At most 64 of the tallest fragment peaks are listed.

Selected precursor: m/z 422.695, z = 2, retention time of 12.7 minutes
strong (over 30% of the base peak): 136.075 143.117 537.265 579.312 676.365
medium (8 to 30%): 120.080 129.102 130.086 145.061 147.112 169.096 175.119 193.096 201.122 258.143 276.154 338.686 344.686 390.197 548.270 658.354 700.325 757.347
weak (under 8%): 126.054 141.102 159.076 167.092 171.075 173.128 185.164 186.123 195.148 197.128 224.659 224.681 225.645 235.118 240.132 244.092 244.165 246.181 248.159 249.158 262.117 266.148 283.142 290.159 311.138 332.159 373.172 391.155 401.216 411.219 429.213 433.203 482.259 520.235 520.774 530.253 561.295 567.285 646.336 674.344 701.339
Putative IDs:
#1 SGYFNEK: 99%
Modified residues: none | Elemental formula: C38H53N9O13 | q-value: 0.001 | Measured neutral mass: 843.375 Da
Fragment annotation: 136.075: immonium Y, 537.265: y4, 129.102: y1-H2O, 147.112: y1, 390.197: y3, 130.086: y1-NH3, 120.080: immonium F, 700.325: y5, 757.347: y6, 145.061: b2, 258.143: y2-H2O, 276.154: y2, 373.172: y3-NH3, 520.235: y4-NH3

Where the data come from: The sample is from Arabidopsis thaliana. Sample details: material: anthers; time: flower stage 12-15; extract: immunoprecipitate. For digestion, trypsin was used. The peptide ions were fragmented by HCD; the mass spectrometer was LTQ.